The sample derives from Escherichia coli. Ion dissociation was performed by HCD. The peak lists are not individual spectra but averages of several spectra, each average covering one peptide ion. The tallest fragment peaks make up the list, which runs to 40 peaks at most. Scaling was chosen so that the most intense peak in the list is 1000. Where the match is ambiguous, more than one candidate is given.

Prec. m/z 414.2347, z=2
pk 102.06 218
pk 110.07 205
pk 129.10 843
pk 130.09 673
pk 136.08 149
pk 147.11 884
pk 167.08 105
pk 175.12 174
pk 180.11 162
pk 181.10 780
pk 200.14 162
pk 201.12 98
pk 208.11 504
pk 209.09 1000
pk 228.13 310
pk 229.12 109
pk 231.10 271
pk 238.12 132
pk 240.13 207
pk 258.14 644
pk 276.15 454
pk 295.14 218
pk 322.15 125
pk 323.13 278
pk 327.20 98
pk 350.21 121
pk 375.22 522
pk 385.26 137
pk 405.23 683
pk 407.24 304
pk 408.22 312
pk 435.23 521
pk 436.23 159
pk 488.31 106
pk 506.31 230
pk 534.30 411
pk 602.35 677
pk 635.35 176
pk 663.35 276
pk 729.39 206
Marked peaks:
  147.11 y1
  276.15 y2
  375.22 y3
  488.31 y4
  602.35 y6
  350.21 y7++
  129.10 y1-H2O
  130.09 y1-NH3
  258.14 y2-H2O
  208.11 b2-H2O
  209.09 b2-NH3
  322.15 b4-H2O
  323.13 b4-NH3
  435.23 b5-H2O
  534.30 b6-H2O
  663.35 b7-H2O
  405.23 precursor-H2O++
  201.12 internal-VE-CO
  228.13 internal-GGI
  229.12 internal-VE
  327.20 internal-GGIV
  102.06 immonium E
ID: QPGGIVEK
Conf.: very strong, 99%
Formula: C36H62N10O12; Theoretical neutral mass: 826.4549 Da; Intensity explained: 70%; Species: Escherichia coli